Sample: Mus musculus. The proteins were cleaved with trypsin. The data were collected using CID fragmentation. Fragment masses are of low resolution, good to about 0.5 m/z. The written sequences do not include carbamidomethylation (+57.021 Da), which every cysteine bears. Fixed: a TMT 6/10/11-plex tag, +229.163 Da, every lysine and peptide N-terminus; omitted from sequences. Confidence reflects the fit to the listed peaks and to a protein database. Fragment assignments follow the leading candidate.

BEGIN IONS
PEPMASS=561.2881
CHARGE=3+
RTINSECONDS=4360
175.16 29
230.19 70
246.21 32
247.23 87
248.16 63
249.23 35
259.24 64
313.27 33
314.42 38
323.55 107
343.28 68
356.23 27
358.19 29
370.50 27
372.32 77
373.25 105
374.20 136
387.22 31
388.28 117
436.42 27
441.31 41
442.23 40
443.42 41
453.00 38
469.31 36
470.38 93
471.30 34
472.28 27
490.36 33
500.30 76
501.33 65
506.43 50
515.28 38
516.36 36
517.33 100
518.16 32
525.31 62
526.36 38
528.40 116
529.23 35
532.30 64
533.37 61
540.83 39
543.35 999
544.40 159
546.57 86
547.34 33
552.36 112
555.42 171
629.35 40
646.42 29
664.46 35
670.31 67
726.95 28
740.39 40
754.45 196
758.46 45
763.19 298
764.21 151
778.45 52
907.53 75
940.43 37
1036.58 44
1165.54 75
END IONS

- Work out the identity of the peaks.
  y1 +R 175.16, y3 +WR 517.33, y5^2+ +EE 388.28, y6^2+ +E 453.00, y8^3+ +TN 374.20, y10^2+ +YG 670.31, b1 +L 343.28, b2 +Y 506.43, b4 +GT 664.46, b5 +N 778.45, b6 +E 907.53, b7 +E 1036.58, b8 +E 1165.54, b10^2+ +WR 754.45, y2-18 313.27, y3-17 500.30, y4-17 629.35, parent-18^3+ 555.42, y3 13C 518.16

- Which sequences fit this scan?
  LYGTNEEEWRR
Assignment confidence: 99%